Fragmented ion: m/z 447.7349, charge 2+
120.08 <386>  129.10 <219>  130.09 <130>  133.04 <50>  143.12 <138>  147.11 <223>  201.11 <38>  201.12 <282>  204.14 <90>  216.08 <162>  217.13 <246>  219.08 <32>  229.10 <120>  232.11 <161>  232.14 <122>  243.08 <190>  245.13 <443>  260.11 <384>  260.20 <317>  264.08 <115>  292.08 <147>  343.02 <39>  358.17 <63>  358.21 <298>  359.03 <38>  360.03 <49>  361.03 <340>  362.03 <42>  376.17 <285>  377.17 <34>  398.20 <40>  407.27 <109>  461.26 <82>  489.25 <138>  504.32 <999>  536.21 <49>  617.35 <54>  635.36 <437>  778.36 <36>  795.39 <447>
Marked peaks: 147.11 is y(1)+; 260.20 is y(2)+; 407.27 is y(3)+; 504.32 is y(4)+; 635.36 is y(5)+; 795.39 is y(6)+; 398.20 is y(6)++; 260.11 is b(2)+; 129.10 is y(1)-H2O+; 130.09 is y(1)-NH3+; 778.36 is y(6)-NH3+; 232.11 is a(2)+; 201.11 is int MP-CO; 217.13 is int PF-CO; 229.10 is int MP; 245.13 is int PF; 264.08 is int C[Carbamidomethyl]M-CO; 292.08 is int C[Carbamidomethyl]M; 358.21 is int PFL; 376.17 is int MPF; 489.25 is int MPFL; 536.21 is int C[Carbamidomethyl]MPF; 120.08 is Imm-F; 133.04 is Imm-C(cam)
Proposed peptide: VC[Carbamidomethyl]MPFLK
Certainty: 99%
Modifications: carbamidomethylation on C2
Calculated mass: 893.4503 Da
Matched intensity: 77%
Backbone bonds with an ion: 6 of 6
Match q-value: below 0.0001
Measured neutral mass: 893.455 Da
Order not shown by the fragments: none

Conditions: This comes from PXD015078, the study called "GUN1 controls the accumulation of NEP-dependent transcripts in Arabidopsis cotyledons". The sample derives from Arabidopsis thaliana. Sample conditions: strain: Col-0; genotype: wild type; material: seedlings (cotyledons); treatment: lincomycin; time: 6 days after sowing; extract: soluble protein fraction. Protein digestion was performed with trypsin. The data come from Q Exactive.